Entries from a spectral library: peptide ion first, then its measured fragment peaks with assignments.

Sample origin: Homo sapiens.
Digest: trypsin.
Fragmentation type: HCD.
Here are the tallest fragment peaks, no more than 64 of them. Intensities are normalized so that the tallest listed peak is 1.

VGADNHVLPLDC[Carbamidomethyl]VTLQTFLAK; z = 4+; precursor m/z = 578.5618
101.071:0.07 Q immonium
110.071:0.09 H immonium
120.081:0.41 F immonium
129.102:0.14 a2
130.086:0.06 y1-17
133.043:0.18 C(cam) immonium
133.060:0.05
133.086:0.06
136.076:0.28
137.116:0.06
147.113:0.14 y1
149.045:0.05
155.127:0.05
157.097:0.06 b2
159.091:0.10
167.056:0.11
173.128:0.09
183.149:0.13
185.127:0.05
187.144:0.14
199.181:0.07
201.123:0.12 y2-17
211.144:0.08
215.139:0.08
218.150:0.11 y2
230.114:0.05
233.165:0.06
239.094:0.06
242.150:0.06
249.122:0.06
249.160:0.07
261.157:0.05
299.061:0.38
326.170:0.22 internal PLD
331.233:0.09 y3
343.197:0.05 internal TLQ
344.976:0.05
355.068:0.10
357.066:0.06
359.030:0.05
395.191:0.07
402.701:0.05
403.710:0.07 b8(2+)
415.037:0.08
452.236:0.07 b9(2+)
478.303:0.06 y4
510.265:0.07
525.893:0.19
543.907:0.11
559.921:0.15
561.916:1.00
566.267:0.06 a6
594.260:0.12 b6
689.408:0.05
690.387:0.09 y6-17
693.329:0.17 b7
696.364:0.06 y12-17(2+)
707.345:0.12
707.407:0.10 y6
806.414:0.41 b8
820.495:0.11 y7
843.429:0.06
921.541:0.17 y8
1131.577:0.08 b11
Posterior probability: 99%